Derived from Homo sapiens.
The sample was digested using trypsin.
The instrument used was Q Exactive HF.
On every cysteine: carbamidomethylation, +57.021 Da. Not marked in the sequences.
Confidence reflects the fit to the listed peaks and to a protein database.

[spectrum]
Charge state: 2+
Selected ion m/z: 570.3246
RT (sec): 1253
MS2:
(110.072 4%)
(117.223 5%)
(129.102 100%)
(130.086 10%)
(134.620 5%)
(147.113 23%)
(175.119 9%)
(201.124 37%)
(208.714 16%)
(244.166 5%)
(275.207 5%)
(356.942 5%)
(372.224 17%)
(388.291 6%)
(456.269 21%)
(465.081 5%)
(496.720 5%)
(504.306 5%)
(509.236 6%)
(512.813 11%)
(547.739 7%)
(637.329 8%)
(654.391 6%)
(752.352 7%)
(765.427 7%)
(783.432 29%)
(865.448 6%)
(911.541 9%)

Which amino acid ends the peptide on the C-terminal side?
K, lysine.

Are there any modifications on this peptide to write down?
None to report.

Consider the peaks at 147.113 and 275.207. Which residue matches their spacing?
Observed difference: 128.094. Matching residue: lysine (K). Residue mass: 128.095.

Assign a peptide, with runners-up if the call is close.
DLKEEHLKK
Confidence: very high, 99%
Runners-up: none found

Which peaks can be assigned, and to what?
y1-18 129.102, a2 201.124, y6 783.432, y1 147.113, y7^2 456.269, y8^2 512.813, y1-17 130.086, y7 911.541, y6-18 765.427, b6 752.352, b7 865.448, y3 388.291, int. EEHL 509.236, y5 654.391, y2 275.207, Imm-H 110.072

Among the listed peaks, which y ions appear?
y1, y2, y3, y5, y6, y7 and y8.

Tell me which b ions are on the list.
b6 and b7.

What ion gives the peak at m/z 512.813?
The signal at m/z 512.813 corresponds to y8^2, namely the last 8 residues (LKEEHLKK), charge 2+.

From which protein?
3-oxoacyl-[acyl-carrier-protein] reductase (CBR4, Q8N4T8), residues 188 to 196.